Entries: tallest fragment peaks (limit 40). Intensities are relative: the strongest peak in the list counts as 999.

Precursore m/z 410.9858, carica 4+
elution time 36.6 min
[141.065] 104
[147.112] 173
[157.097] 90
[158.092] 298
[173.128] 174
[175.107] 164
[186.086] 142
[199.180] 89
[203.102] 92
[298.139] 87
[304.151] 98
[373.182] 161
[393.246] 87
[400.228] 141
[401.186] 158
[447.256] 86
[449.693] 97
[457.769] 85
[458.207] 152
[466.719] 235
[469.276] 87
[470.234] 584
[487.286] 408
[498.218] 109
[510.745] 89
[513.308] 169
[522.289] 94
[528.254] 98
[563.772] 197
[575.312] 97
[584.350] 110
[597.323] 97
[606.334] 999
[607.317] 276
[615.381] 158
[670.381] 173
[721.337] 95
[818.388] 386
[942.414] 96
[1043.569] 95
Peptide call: TTVKPAEEAVKPTAAK [firm, 99%]
Elemental formula: C72H125N19O24
Share of listed intensity explained: 42%
Observed mass: 1639.914 Da
Peak assignments: y12++ (606.33), y5 (487.29), y1 (147.11), y13++ (670.38), a2 (175.11), y6 (615.38), int. PAEEA (498.22), y12-H2O++ (597.32), y10 (1043.57), y10++ (522.29), b2 (203.10), y8++ (393.25), y5-H2O (469.28), int. PAE (298.14), y13+++ (447.26), y9++ (457.77)

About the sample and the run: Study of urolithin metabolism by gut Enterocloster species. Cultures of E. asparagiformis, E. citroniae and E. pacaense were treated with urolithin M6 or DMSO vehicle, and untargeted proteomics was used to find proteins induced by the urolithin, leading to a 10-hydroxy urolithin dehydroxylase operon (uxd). Sample details: material: cell lysate; treatment: vehicle (DMSO); time: 4 h. The digestion used trypsin. Instrument for these spectra: Orbitrap Fusion.